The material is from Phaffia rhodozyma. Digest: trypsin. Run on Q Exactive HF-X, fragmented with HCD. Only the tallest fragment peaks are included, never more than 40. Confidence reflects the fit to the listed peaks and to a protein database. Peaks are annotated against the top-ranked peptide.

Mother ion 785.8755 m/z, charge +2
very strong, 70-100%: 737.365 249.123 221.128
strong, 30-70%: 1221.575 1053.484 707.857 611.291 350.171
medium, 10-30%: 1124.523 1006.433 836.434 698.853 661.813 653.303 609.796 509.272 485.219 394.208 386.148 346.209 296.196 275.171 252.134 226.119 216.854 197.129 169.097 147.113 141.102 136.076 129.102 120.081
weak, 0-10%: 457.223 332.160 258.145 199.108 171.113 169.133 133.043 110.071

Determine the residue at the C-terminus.
K, that is, lysine.

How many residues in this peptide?
Number of residues: 14.

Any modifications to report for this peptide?
Yes, it has carbamidomethylation on C7.

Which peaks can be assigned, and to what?
120.081 F immonium; 129.102 y(1)-H2O; 133.043 C(cam) immonium; 136.076 Y immonium; 141.102 internal-PA-CO; 147.113 y(1); 169.097 internal-PA; 169.133 internal-VP-CO; 171.113 internal-TP-CO; 197.129 internal-VP; 199.108 internal-TP; 221.128 a(2); 226.119 internal-PAG; 249.123 b(2); 258.145 y(2)-NH3; 275.171 y(2); 332.160 b(3)-H2O; 346.209 y(3); 350.171 b(3); 386.148 internal-PAGC(+57.02); 485.219 internal-PAGC(+57.02)V; 509.272 y(4); 611.291 y(11)++; 653.303 y(12)-NH3++; 661.813 y(12)++; 737.365 y(6); 836.434 y(7); 1053.484 y(9); 1124.523 y(10); 1221.575 y(11)

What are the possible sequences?
TFTPAGC(+57.02)VPMYAQK
Confidence: secure
Lower-ranked matches: -

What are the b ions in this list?
b2 and b3.

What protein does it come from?
Cytochrome c oxidase, subunit VIa/COX13 (A0A0F7SHP4), residues 28 to 41.